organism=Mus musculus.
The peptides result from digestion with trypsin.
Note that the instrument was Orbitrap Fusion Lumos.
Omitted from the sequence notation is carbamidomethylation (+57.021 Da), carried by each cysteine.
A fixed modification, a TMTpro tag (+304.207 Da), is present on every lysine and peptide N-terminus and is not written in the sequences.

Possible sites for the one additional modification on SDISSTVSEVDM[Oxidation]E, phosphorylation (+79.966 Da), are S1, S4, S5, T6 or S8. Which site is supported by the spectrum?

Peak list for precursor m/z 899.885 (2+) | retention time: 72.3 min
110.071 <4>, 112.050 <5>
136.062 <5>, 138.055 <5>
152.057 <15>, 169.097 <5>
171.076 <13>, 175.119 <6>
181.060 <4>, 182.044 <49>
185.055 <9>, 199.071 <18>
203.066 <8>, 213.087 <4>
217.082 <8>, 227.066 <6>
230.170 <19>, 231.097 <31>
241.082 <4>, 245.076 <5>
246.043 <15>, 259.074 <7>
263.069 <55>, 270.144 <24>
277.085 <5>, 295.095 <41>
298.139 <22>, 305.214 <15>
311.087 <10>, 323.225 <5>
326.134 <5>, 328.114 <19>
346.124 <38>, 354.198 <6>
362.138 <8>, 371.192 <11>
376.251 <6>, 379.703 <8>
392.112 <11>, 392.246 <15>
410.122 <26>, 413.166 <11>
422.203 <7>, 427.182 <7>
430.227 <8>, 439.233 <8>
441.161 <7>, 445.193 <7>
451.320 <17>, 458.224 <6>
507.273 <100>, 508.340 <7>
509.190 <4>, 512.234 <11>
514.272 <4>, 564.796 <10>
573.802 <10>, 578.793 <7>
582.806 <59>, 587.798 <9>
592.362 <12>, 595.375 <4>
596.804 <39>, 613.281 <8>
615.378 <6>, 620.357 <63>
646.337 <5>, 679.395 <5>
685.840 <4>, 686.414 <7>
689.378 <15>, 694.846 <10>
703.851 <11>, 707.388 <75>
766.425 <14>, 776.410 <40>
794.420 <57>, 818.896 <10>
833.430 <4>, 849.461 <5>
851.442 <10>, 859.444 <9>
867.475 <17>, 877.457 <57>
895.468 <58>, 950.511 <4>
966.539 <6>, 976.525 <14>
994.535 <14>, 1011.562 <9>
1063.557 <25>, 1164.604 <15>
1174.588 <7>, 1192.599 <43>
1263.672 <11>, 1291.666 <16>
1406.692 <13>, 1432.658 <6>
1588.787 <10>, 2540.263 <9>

S8 is the modified position, so the peptide reads SDISSTVS[Phospho]EVDM[Oxidation]E. Putting the modification on S8 matches b6 at 895.468 and b7 at 994.535; putting it on T6 does not. On the basis of b5 at 794.420, b6 at 895.468 and b7 at 994.535, the site that fits is S8, not S5. b4 at 707.388, b5 at 794.420 and b6 at 895.468: consistent with S8, not with S4.

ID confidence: 99%
Peak assignments: y2-CH4SO (231.097) | internal DM[Oxidation] (263.069) | y2-H2O (277.085) | y2 (295.095) | whole tag (305.214) | y3-CH4SO (346.124) | internal VDM[Oxidation] (362.138) | y3-H2O (392.112) | b1 (392.246) | y3 (410.122) | y4-CH4SO (445.193) | b2 (507.273) | y4 (509.190) | a3 (592.362) | b3 (620.357) | a4 (679.395) | b4-H2O (689.378) | b4 (707.388) | a5 (766.425) | b5-H2O (776.410) | b5 (794.420) | a6 (867.475) | b6-H2O (877.457) | b6 (895.468) | a7 (966.539) | b7-H2O (976.525) | b7 (994.535) | b8-H3PO4 (1063.557) | b9-H3PO4 (1192.599) | b10-H3PO4 (1291.666) | b11-H3PO4 (1406.692)